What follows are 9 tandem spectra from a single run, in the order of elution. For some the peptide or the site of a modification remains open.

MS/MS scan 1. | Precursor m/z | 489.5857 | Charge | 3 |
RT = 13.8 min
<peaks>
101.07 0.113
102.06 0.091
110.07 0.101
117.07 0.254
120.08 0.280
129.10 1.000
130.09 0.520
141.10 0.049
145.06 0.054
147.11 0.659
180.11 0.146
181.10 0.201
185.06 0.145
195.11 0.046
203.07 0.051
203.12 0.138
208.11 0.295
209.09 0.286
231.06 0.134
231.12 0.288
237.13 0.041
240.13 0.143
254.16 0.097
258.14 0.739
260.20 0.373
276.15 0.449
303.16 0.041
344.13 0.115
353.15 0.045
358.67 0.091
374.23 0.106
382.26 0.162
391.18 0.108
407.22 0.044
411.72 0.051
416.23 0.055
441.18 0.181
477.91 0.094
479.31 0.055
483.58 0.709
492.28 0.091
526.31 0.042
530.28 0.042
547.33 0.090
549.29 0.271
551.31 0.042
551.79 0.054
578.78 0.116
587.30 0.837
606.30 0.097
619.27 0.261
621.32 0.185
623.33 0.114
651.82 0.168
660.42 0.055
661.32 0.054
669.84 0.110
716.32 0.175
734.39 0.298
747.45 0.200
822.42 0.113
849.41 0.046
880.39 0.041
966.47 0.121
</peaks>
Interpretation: QPGSPRKPPMDEK (firm, 99%)
Theoretical neutral mass: 1465.7347 Da; Cleavages seen: 9 of 12
Annotation: y1-18 = 129.10 | b11-18^2 = 587.30 | y2-18 = 258.14 | parent-18^3 = 483.58 | y1 = 147.11 | y1-17 = 130.09 | y2 = 276.15 | b7-17 = 734.39 | b2-18 = 208.11 | b2-17 = 209.09 | y9^2 = 549.29 | y5 = 619.27 | internal GS-28 = 117.07 | y11^2 = 621.32 | internal PPMD = 441.18 | y6 = 716.32 | b12-18^2 = 651.82 | internal PRK = 382.26 | internal PMD = 344.13 | b6 = 623.33 | a1 = 101.07 | y12^2 = 669.84 | y3 = 391.18 | b6-17 = 606.30 | internal PR = 254.16 | Imm-E = 102.06 | y6^2 = 358.67 | internal PRKP = 479.31 | b8-17^2 = 416.23 | internal GS = 145.06 | internal PP = 195.11 | b4-17 = 353.15 | b10-17^2 = 530.28 | b6-18^2 = 303.16

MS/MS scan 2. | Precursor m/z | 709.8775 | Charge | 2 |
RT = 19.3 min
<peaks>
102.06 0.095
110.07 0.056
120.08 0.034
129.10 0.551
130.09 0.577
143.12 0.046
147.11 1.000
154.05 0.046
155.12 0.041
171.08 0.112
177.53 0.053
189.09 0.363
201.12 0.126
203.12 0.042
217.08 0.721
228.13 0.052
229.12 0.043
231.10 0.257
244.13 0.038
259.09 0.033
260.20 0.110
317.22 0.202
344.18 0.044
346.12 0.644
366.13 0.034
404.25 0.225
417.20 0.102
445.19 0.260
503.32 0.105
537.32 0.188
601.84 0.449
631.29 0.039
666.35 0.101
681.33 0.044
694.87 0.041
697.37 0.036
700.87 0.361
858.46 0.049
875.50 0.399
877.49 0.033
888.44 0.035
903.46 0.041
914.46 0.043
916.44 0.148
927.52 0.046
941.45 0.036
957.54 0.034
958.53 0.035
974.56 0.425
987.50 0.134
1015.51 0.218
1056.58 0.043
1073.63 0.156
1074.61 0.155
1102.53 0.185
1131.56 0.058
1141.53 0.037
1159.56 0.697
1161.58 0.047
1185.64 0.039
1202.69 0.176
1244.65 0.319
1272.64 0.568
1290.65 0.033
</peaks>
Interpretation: SEEVVSREVSGIK (firm, 99%)
Theoretical neutral mass: 1417.7413 Da; Cleavages seen: 10 of 12; Species: Homo sapiens
Annotation: y1 = 147.11 | b2 = 217.08 | b11 = 1159.56 | b3 = 346.12 | y1-17 = 130.09 | b12 = 1272.64 | y1-18 = 129.10 | y11^2 = 601.84 | y9 = 974.56 | y8 = 875.50 | a2 = 189.09 | parent-18^2 = 700.87 | a12 = 1244.65 | b4 = 445.19 | internal EE-28 = 231.10 | y4 = 404.25 | b9 = 1015.51 | y3 = 317.22 | y10^2 = 537.32 | b10 = 1102.53 | y11 = 1202.69 | y10 = 1073.63 | b8 = 916.44 | a9 = 987.50 | internal EV-28 = 201.12 | y2 = 260.20 | y5 = 503.32 | a4 = 417.20 | Imm-E = 102.06 | a11 = 1131.56 | y8-17 = 858.46 | internal EV = 229.12 | b6 = 631.29 | y11-17 = 1185.64 | internal VSG = 244.13 | y9-17 = 957.54 | internal EE = 259.09

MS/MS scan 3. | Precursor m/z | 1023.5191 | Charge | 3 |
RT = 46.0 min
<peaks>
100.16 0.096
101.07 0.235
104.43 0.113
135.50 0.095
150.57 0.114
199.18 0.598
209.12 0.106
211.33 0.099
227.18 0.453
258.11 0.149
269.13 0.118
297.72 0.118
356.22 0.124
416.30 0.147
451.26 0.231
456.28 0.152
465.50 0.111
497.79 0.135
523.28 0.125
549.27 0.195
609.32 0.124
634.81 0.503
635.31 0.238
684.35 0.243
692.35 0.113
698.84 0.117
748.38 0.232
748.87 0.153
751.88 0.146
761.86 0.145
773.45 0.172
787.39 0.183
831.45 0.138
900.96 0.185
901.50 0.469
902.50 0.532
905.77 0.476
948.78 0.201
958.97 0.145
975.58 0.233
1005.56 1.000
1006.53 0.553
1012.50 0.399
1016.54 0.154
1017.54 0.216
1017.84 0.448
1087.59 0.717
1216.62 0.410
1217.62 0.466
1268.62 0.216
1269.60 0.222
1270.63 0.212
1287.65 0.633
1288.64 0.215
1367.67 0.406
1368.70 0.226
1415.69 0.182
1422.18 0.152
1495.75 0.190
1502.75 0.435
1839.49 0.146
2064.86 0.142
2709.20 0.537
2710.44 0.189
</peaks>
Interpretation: LLEAGQARDAQDVQASQAEADQQQTRLK (good, 90%)
Theoretical neutral mass: 3067.5283 Da; Cleavages seen: 13 of 27; Species: Homo sapiens
Annotation: y9 = 1087.59 | y11 = 1287.65 | a2 = 199.18 | b12^2 = 634.81 | y10 iso1 = 1217.62 | b2 = 227.18 | parent-17^3 = 1017.84 | y13 = 1502.75 | y10 = 1216.62 | b13 = 1367.67 | b13^2 = 684.35 | Imm-Q = 101.07 | b14^2 = 748.38 | y7^2 = 451.26 | b12 = 1268.62 | y11-17 = 1270.63 | b14 = 1495.75 | y16^2 = 900.96 | y14^2 = 787.39 | y6 = 773.45 | y8 = 1016.54 | internal EAG = 258.11 | y3 = 416.30 | y13^2 = 751.88 | b3 = 356.22

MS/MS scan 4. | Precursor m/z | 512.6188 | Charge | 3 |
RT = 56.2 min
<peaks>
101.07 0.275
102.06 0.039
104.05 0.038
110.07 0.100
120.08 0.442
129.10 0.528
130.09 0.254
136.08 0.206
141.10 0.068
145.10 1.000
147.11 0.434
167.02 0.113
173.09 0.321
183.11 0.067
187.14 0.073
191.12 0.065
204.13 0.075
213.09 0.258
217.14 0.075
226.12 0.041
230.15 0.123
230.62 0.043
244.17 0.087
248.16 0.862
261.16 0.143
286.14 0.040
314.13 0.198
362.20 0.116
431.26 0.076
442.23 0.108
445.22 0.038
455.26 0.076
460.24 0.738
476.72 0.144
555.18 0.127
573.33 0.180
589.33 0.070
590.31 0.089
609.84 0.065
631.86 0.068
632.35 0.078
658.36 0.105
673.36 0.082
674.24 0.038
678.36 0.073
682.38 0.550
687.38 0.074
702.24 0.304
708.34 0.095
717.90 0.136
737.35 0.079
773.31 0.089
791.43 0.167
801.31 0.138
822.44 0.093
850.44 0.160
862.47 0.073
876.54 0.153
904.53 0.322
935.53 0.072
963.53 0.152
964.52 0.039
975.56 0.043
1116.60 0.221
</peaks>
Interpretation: TATLRSGYLLPDTK (firm, 99%)
Theoretical neutral mass: 1534.8355 Da; Cleavages seen: 9 of 13; Species: Homo sapiens
Annotation: a2 = 145.10 | y2 = 248.16 | y4 = 460.24 | y12^2 = 682.38 | y1-18 = 129.10 | y1 = 147.11 | b2 = 173.09 | internal PD = 213.09 | y1-17 = 130.09 | Imm-Y = 136.08 | internal PDT = 314.13 | y5 = 573.33 | b8 = 850.44 | b9 = 963.53 | y13^2 = 717.90 | y2-18 = 230.15 | y4-18 = 442.23 | y12^3 = 455.26 | b7 = 687.38 | a9 = 935.53 | y11^2 = 631.86 | y4^2 = 230.62

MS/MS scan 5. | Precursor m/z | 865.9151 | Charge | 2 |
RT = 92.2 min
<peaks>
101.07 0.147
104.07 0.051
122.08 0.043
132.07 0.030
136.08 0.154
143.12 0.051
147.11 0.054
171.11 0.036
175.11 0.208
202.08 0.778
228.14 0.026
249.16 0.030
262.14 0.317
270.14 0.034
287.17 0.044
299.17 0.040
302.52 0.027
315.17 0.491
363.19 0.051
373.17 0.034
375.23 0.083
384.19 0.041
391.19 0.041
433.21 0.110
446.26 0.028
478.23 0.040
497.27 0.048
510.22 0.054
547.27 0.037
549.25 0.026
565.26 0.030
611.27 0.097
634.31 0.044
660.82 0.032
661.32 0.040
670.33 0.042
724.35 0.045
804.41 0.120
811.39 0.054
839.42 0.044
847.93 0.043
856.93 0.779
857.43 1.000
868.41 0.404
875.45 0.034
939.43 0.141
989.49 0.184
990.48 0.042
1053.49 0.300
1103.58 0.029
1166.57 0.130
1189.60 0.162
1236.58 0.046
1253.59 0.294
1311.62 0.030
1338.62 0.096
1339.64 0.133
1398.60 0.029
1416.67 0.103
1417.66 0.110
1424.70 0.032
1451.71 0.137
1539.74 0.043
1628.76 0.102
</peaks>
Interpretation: SNLYSLNAGSLTM(+15.99)SEK (firm, 99%)
Theoretical neutral mass: 1729.8193 Da; Cleavages seen: 13 of 15; Species: Homo sapiens
Annotation: b2 = 202.08 | b3 = 315.17 | y8 = 868.41 | y10 = 1053.49 | y12 = 1253.59 | y12-64 = 1189.60 | Imm-Y = 136.08 | y9 = 939.43 | y11 = 1166.57 | y8-64 = 804.41 | y13 iso1 = 1417.66 | y13 = 1416.67 | y5 = 611.27 | y4 = 510.22 | y1 = 147.11 | y7 = 811.39 | y3 = 363.19 | y12-17 = 1236.58 | y6 = 724.35 | a3 = 287.17 | b4 = 478.23 | internal LNA = 299.17 | b6-17 = 661.32 | y9-64 = 875.45 | b5 = 565.26 | internal NL = 228.14

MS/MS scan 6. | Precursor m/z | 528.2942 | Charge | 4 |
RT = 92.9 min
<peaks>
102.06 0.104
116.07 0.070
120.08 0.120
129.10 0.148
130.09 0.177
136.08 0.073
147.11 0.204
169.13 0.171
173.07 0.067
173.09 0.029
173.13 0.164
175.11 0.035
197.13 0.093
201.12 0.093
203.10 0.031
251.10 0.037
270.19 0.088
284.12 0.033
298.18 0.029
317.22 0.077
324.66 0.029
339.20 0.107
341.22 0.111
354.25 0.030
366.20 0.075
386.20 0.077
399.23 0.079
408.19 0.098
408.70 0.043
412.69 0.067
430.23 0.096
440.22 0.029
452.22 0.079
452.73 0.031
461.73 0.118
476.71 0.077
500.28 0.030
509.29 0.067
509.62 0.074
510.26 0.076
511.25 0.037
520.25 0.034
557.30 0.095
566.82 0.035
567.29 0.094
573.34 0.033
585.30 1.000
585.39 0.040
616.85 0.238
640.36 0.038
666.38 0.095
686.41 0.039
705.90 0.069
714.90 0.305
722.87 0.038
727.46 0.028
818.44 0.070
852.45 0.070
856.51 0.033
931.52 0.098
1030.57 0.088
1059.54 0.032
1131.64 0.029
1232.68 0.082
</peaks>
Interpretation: RLEEGPPVTTVLTREDGLK (firm, 99%)
Theoretical neutral mass: 2109.1430 Da; Cleavages seen: 11 of 18; Species: Homo sapiens
Annotation: b5 = 585.30 | y13^2 = 714.90 | y11^2 = 616.85 | y1 = 147.11 | y1-17 = 130.09 | internal PV-28 = 169.13 | internal VT-28 = 173.13 | y1-18 = 129.10 | Imm-E = 102.06 | y8 = 931.52 | a5 = 557.30 | y12^2 = 666.38 | b5-18 = 567.29 | internal VT = 201.12 | internal PV = 197.13 | b2 = 270.19 | y11 = 1232.68 | b3 = 399.23 | y3 = 317.22 | b4-18 = 510.26 | y14^3 iso1 = 509.62 | y7 = 818.44 | y13-18^2 = 705.90 | y14^3 = 509.29 | b4-17 = 511.25 | internal TT-28 = 175.11 | internal EGP = 284.12 | internal TT = 203.10 | internal LTRE = 500.28 | internal PVT = 298.18 | y10 = 1131.64

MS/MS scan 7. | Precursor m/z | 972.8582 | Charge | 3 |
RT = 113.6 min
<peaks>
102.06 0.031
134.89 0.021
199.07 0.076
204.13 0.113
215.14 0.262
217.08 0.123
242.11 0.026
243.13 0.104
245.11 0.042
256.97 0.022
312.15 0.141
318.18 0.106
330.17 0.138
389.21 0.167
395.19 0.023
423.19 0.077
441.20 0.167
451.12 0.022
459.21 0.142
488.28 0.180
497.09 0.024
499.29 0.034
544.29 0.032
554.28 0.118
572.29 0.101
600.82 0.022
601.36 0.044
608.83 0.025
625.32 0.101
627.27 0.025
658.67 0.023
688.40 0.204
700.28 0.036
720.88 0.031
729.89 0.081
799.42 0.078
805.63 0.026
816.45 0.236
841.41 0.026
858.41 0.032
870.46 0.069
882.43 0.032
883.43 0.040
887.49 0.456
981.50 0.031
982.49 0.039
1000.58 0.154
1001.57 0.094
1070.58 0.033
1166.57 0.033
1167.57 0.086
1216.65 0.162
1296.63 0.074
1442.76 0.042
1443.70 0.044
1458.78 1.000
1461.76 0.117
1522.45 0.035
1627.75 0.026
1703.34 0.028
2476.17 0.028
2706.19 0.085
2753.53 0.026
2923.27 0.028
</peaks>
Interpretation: GRQVLFDSKAVQKIEEVTAQKTEDVP at M+1 (tentative, 60%)
Annotation: y2 = 215.14 | y4-18 = 441.20 | y4 = 459.21 | y3-18 = 312.15 | y3 = 330.17 | b7-17 = 799.42 | y10^2 = 544.29 | Imm-E = 102.06

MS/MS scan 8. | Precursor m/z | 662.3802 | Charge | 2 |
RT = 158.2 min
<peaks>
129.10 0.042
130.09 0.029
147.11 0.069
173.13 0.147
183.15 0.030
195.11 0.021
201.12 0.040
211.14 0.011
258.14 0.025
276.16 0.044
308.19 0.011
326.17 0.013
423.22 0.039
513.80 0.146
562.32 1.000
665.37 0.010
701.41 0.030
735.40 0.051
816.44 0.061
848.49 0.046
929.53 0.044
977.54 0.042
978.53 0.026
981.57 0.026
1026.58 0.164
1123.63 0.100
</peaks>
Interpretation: SLPPLDLQALEK (firm, 99%)
Theoretical neutral mass: 1322.7446 Da; Cleavages seen: 7 of 11; Species: Homo sapiens
Annotation: y10^2 = 562.32 | y9 = 1026.58 | a2 = 173.13 | y9^2 = 513.80 | y10 = 1123.63 | y1 = 147.11 | y7 = 816.44 | y2 = 276.16 | y8 = 929.53 | y1-18 = 129.10 | b2 = 201.12 | internal PPLD = 423.22 | internal LP-28 = 183.15 | y6 = 701.41 | y1-17 = 130.09 | y2-18 = 258.14 | internal PP = 195.11 | internal PLD = 326.17 | internal LPP = 308.19 | internal LP = 211.14

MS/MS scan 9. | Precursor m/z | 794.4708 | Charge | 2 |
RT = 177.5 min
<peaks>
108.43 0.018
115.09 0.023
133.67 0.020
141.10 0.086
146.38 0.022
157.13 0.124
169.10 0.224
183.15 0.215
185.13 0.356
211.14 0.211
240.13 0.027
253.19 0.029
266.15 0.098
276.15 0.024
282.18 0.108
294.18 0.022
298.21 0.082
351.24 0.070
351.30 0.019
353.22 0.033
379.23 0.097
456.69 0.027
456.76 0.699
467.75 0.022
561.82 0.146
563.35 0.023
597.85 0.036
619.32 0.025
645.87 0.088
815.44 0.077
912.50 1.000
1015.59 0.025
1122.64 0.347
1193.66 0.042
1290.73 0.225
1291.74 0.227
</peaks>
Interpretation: ALLPAPIPPVTLEEK (firm, 99%)
Theoretical neutral mass: 1586.9283 Da; Cleavages seen: 9 of 14; Species: Homo sapiens
Annotation: y8 = 912.50 | y8^2 = 456.76 | b2 = 185.13 | y10 = 1122.64 | y12 iso1 = 1291.74 | y12 = 1290.73 | internal PA = 169.10 | internal LP-28 = 183.15 | internal LP = 211.14 | y10^2 = 561.82 | a2 = 157.13 | internal LPA = 282.18 | internal PAP = 266.15 | internal LPAP = 379.23 | y12^2 = 645.87 | internal PA-28 = 141.10 | b3 = 298.21 | y7 = 815.44 | y11 = 1193.66 | y5 = 619.32 | y2 = 276.15 | b6 = 563.35 | internal PPV = 294.18

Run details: The sample was sourced from Homo sapiens. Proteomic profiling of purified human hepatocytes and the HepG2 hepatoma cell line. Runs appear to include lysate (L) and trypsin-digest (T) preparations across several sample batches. Conditions of this sample: method: Q Exactive, LC-MS/MS. Ions fragmented via HCD.